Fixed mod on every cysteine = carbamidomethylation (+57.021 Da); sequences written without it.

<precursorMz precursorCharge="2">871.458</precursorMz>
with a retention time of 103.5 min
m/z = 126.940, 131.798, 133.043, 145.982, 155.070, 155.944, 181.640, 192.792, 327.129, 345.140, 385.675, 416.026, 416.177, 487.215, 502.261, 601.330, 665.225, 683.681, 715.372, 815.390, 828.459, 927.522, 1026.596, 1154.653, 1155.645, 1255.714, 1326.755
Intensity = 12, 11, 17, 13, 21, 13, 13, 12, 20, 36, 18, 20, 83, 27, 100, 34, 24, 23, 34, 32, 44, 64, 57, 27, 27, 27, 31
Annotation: b3-H2O 327.129, b3 345.140, b4 416.177, b5 487.215, y4 502.261, y5 601.330, y6 715.372, b8 815.390, y7 828.459, y8 927.522, y9 1026.596, y10 1154.653, y11 1255.714
ID: (fo)-STQAATQVVLNVPETR
Probability correct: 0.85
Could also be: other - 0.15
Modifications: formylation on the N-terminus | Chemical formula: C73H124N22O27 | Theoretical neutral mass: 1740.9006 Da | Share of listed intensity explained: 70% | Bonds covered: 10 of 15 | Protein: Mitochondrial-processing peptidase subunit beta (PMPCB, O75439) | Protein positions: 44-59 | Protein's organism: Homo sapiens | Measured neutral mass: 1740.901 Da

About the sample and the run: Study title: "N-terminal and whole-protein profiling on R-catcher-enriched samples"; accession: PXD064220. The sample originates from Homo sapiens. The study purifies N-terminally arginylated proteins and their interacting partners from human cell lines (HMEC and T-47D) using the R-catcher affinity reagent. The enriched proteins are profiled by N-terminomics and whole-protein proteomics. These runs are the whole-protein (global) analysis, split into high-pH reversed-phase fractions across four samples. The sample: material: cell line lysate, R-catcher-enriched proteins; treatment: R-catcher pull-down (N-terminal arginylation binder); extract: whole-protein tryptic digest, high-pH RPLC fractionated; fraction: high-pH fraction 01. Proteolysis was carried out with trypsin. Instrument: Q Exactive; fragmentation: HCD.